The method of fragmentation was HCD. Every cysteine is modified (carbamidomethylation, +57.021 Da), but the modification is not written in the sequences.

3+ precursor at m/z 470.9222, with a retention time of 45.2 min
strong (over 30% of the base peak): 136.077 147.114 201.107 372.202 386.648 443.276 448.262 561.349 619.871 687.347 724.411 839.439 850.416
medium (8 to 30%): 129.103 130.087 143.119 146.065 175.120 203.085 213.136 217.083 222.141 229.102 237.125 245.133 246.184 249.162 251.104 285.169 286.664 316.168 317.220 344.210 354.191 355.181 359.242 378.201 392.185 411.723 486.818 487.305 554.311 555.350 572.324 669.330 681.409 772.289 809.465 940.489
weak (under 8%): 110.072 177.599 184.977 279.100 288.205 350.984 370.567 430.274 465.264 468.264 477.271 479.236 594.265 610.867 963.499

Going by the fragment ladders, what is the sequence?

The 3+ precursor ion, m/z 470.9222, has neutral mass 1409.745 Da.

y series, C-terminal residue first, counted from water plus a proton (19.018):
y1 147.114: +128.096 = K
y2 246.184: +99.070 = V
y3 317.220: +71.036 = A
y4 448.262: +131.042 = M
y5 561.349: +113.087 = L/I
y6 724.411: +163.062 = Y
y7 839.439: +115.028 = D
y8 940.489: +101.050 = T
Whole peptide (MH+) minus the last y ion: 470.26 = a gap (residues unknown)

b ions in order from the N-terminus, measured from a proton (1.007):
b2 285.169: +284.162 = perhaps Q + R (order unknown)
b3 372.202: +87.033 = S
b5 572.324: +200.122 = perhaps L/I + S, or T + V (order unknown)
b6 687.347: +115.023 = D
b7 850.416: +163.069 = Y
b8 963.499: +113.083 = L/I

b 372.202 plus y 940.489 differs from the neutral mass plus two protons by 99.07 = V

Together the steps give [gap 284.162]SVTDYLMAVK, with each open stretch written as its mass. L stands for leucine or isoleucine, which have the same mass.

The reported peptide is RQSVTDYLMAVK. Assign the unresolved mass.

RQ accounts for the 284.162 gap (calc. 284.160).
Peptide mass: 1409.734 Da (calculated).

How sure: 0.99
Matched peaks:
- y1-H2O, 129.103
- y1-NH3, 130.087
- immonium Y, 136.077
- y1, 147.114
- b3-H2O^2, 177.599
- internal MA, 203.085
- internal TD, 217.083
- internal LM, 245.133
- y2, 246.184
- internal DY-CO, 251.104
- internal DY, 279.100
- b2, 285.169
- b5^2, 286.664
- y3, 317.220
- a3, 344.210
- b3-H2O, 354.191
- b3, 372.202
- internal DYL, 392.185
- y4, 448.262
- internal YLMA, 479.236
- b5-H2O, 554.311
- y5, 561.349
- b5, 572.324
- b6, 687.347
- y6, 724.411
- y7, 839.439
- b7, 850.416
- y8, 940.489
- b8, 963.499